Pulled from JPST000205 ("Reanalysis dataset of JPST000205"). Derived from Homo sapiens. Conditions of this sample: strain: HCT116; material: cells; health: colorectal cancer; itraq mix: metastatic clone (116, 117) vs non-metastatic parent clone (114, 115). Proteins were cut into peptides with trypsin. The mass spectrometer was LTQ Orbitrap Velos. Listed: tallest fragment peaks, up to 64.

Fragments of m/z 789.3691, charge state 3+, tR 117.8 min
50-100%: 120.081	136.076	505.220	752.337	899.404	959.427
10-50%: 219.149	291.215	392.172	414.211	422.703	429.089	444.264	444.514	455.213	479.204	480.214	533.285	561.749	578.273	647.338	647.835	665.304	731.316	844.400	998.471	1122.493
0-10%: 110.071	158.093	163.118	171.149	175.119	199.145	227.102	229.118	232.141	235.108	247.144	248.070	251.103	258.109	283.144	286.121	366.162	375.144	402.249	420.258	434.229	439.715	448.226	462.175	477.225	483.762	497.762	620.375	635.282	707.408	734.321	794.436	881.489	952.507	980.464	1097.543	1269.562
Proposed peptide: (+144.10)-EAC(+57.02)PELDYFVVFSSVSC(+57.02)GR (99%)
Calculated monoisotopic mass: 2365.0841 Da
Error: +0.6 ppm
Matched intensity: 73%
Bonds covered: 15 of 18
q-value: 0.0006
Protein: Fatty acid synthase (FASN, P49327)
Residues: 2008-2026
Species: Homo sapiens
Measured neutral mass: 2365.085 Da
Assigned peaks: y1 = 175.119 | y2 = 232.141 | y3 = 392.172 | y4 = 479.204 | y5 = 578.273 | y6 = 665.304 | y7 = 752.337 | y8 = 899.404 | y9 = 998.471 | y10 = 1097.543 | b3 = 505.220 | b5 = 731.316 | b6 = 844.400 | b7 = 959.427 | b8 = 1122.493 | b9 = 1269.562 | y1-17 = 158.093 | y3-17 = 375.144 | y4-17 = 462.175 | y7-18 = 734.321 | y9-18 = 980.464 | a3 = 477.225 | internal-VV-28 = 171.149 | internal-VV = 199.145 | internal-FV-28 = 219.149 | internal-PE = 227.102 | internal-LD = 229.118 | internal-FS = 235.108 | internal-FV = 247.144 | internal-SC(+57.02) = 248.070 | internal-PELD = 455.213 | Imm-F = 120.081 | Imm-Y = 136.076